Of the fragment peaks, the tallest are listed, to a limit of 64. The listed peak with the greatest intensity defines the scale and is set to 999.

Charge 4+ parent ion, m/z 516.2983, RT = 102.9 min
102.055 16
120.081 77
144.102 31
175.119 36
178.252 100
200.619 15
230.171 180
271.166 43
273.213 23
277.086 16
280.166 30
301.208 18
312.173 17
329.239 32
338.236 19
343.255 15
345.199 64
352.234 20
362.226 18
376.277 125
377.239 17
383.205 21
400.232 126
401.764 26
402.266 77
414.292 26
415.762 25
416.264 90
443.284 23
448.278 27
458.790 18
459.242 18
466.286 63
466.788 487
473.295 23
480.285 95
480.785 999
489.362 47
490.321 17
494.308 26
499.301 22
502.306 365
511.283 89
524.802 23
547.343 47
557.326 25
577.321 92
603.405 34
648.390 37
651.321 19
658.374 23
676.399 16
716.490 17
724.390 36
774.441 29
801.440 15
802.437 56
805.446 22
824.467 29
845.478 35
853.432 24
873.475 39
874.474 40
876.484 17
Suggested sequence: [+229.1629]-VNNTVEAIEM[+15.9949]INIK[+229.1629]
Match confidence: high, 90%
PTMs: a TMT 6/10/11-plex tag on the N-terminus, oxidation on M10 and a TMT 6/10/11-plex tag on K14
Monoisotopic mass: 2061.1546 Da
Matched intensity: 12%
Bond coverage: 8 of 13
From protein: Methyl-accepting chemotaxis sensory transducer with Cache sensor (Dhaf_3311, B8G2H9)
Location: 475-488
Species: Desulfitobacterium hafniense
Precursor neutral mass: 2061.164 Da
Assignments: 230.171: cleaved tag, 376.277: y1, 489.362: y2, 603.405: y3, 329.239: b1, 557.326: b3, 658.374: b4, 443.284: b2, 716.490: y4, 102.055: imm E, 801.440: y12-H2O++

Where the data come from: Material from Desulfitobacterium hafniense DCB-2 was analysed. Recorded for this sample: strain: DCB-2; material: cells; extract: OFF-Gel peptide fraction; fraction: 02. Enzymatic digestion was performed using trypsin. Spectra were acquired by HCD fragmentation; the instrument was Orbitrap Fusion Lumos.